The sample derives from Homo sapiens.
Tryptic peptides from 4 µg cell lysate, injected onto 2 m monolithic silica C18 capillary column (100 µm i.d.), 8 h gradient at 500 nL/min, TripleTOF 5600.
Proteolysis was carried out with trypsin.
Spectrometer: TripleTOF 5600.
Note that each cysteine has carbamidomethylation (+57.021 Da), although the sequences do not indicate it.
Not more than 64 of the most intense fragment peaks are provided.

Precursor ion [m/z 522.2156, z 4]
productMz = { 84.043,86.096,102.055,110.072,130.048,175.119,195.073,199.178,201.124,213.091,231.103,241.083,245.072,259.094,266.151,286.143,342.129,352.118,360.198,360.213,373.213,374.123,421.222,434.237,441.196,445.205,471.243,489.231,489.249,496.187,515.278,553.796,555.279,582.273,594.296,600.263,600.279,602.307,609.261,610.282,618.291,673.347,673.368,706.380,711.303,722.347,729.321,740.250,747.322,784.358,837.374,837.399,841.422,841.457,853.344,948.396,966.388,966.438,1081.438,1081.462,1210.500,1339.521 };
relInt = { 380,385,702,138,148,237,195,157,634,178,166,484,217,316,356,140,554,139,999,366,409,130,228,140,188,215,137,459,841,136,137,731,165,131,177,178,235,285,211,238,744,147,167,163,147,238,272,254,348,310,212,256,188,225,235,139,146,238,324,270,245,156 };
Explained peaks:
84.043  immonium E-H2O
86.096  immonium L/I
102.055  immonium E
110.072  immonium H
175.119  y1
201.124  a2
360.198  y3
489.249  y4
594.296  b5
600.279  y5-H2O
618.291  y5
722.347  b6
729.321  y6-H2O
747.322  y6
837.374  b7
948.396  b8-H2O
1081.438  b9
1210.500  b10
1339.521  b11
Ranked matches:
#1 DLIHDQDEDEEEEEGQR, probability 99%
Chemical formula: C82H124N24O40; Monoisotopic mass: 2084.8407 Da; Precursor mass error: -3.5 ppm; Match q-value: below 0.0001; Species: Homo sapiens; Order taken from the database: D1-D5, E8-D9, G15-Q16